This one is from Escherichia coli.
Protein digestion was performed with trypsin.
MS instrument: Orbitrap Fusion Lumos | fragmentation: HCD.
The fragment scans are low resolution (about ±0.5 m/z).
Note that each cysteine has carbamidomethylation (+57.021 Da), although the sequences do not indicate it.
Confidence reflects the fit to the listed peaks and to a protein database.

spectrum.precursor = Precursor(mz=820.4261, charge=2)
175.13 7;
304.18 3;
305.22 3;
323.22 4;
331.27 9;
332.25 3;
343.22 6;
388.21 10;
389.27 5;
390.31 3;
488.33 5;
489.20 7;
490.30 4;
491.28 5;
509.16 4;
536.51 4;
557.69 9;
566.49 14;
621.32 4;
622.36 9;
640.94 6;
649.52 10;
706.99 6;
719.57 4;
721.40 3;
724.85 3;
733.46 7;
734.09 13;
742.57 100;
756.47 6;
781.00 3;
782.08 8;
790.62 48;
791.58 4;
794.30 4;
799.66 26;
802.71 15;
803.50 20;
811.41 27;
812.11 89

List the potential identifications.
NAHADREIAYRPAR, probability 0.99

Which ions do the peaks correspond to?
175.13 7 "y1";
304.18 3 "?";
305.22 3 "b3-H2O";
323.22 4 "b3";
331.27 9 "?";
332.25 3 "?";
343.22 6 "y3";
388.21 10 "?";
389.27 5 "?";
390.31 3 "?";
488.33 5 "y8++";
489.20 7 "?";
490.30 4 "?";
491.28 5 "b5-H2O";
509.16 4 "b5";
536.51 4 "?";
557.69 9 "?";
566.49 14 "y9++";
621.32 4 "?";
622.36 9 "?";
640.94 6 "?";
649.52 10 "b11++";
706.99 6 "?";
719.57 4 "?";
721.40 3 "?";
724.85 3 "?";
733.46 7 "y6";
734.09 13 "?";
742.57 100 "?";
756.47 6 "?";
781.00 3 "?";
782.08 8 "?";
790.62 48 "?";
791.58 4 "?";
794.30 4 "b7";
799.66 26 "?";
802.71 15 "?";
803.50 20 "?";
811.41 27 "precursor-H2O++";
812.11 89 "?"

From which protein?
Aconitate hydratase A (acnA, P25516), residues 72 to 85.

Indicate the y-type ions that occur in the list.
y1, y3, y6, y8 and y9.

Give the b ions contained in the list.
b3, b5, b7 and b11.

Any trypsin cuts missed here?
1, on the C-terminal side of R6.